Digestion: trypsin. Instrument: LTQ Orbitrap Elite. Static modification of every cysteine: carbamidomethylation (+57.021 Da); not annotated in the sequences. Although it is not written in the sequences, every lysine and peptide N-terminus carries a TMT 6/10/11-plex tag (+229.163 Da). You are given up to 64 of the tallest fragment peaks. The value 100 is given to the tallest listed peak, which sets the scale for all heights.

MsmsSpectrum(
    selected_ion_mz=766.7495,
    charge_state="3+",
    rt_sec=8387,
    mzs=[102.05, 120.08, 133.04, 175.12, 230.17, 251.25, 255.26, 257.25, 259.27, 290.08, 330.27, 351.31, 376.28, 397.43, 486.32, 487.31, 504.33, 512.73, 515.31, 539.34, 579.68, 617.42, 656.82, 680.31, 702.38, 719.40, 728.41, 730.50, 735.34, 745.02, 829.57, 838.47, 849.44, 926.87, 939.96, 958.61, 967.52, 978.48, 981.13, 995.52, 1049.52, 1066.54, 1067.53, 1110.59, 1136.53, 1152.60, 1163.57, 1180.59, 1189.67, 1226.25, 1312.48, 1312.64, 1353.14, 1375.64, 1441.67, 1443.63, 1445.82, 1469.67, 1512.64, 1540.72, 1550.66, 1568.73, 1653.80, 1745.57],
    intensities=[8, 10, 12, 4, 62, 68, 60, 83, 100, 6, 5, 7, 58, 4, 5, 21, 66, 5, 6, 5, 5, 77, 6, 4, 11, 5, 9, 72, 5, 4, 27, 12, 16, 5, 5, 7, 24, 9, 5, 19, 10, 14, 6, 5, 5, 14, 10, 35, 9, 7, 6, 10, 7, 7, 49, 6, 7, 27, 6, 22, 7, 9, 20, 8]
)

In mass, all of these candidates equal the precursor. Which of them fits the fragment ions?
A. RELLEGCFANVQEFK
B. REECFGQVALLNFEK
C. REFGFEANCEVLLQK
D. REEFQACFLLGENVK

C
Matching the b and y ions to the spectrum gives 2 for A, 3 for B, 14 for C and 2 for D.

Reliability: 99%
Ions assigned: immonium E 102.05, immonium F 120.08, immonium C(cam) 133.04, intact tag 230.17, internal CE 290.08, y1 376.28, y2-H2O 486.32, y2-NH3 487.31, y2 504.33, b2 515.31, y3 617.42, b4-NH3 702.38, b4 719.40, y4 730.50, b10++ 735.34, y5 829.57, b5-NH3 849.44, y6 958.61, a6 967.52, b6-NH3 978.48, b6 995.52, b7-NH3 1049.52, b7 1066.54, a8 1152.60, b8-NH3 1163.57, b8 1180.59, a10 1441.67, b10 1469.67, b11 1568.73